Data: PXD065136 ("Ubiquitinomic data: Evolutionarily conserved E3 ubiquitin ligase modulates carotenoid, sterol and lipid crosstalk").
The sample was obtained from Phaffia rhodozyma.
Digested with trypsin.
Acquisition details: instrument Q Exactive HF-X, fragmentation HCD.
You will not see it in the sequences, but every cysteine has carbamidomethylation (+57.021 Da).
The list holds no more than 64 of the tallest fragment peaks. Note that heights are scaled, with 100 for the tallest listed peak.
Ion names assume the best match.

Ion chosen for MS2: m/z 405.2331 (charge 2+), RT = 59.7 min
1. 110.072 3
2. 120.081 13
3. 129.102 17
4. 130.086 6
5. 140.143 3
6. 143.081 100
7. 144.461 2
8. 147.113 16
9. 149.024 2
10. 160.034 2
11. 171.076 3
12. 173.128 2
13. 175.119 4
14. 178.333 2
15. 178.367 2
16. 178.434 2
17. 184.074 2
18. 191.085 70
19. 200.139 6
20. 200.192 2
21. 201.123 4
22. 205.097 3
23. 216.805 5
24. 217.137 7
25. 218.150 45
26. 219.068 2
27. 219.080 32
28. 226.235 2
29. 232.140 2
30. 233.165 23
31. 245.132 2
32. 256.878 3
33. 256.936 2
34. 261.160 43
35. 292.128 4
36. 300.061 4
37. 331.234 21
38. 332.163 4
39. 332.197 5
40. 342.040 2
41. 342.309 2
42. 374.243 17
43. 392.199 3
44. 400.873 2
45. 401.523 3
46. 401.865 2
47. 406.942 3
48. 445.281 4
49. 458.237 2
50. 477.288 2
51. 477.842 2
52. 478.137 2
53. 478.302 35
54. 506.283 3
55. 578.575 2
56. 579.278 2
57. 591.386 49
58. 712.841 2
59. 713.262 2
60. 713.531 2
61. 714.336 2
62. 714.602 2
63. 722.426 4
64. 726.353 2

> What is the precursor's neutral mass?
808.452 Da = 2 × (m/z − 1.00728).

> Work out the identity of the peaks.
imm. F at 120.081, y1-H2O at 129.102, y1-NH3 at 130.086, y1 at 147.113, a2 at 191.085, y2-H2O at 200.139, y2-NH3 at 201.123, internal MI-CO at 217.137, y2 at 218.150, b2 at 219.080, internal IF-CO at 233.165, internal MI at 245.132, internal IF at 261.160, y3 at 331.234, b3 at 332.163, internal FIA at 332.197, internal IFI at 374.243, internal MIF at 392.199, internal IFIA at 445.281, y4 at 478.302, y5 at 591.386, y6 at 722.426

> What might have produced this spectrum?
SMIFIAK, 0.99

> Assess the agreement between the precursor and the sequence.
Computed m/z 405.2331, giving -0.1 ppm error.

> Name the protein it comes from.
FACT complex subunit POB3 (A0A0F7SLV7), residues 380 to 386.

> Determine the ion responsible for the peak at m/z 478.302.
For m/z 478.302, the assignment is y4: the last 4 residues (FIAK), charge 1+.

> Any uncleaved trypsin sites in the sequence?
Zero missed sites.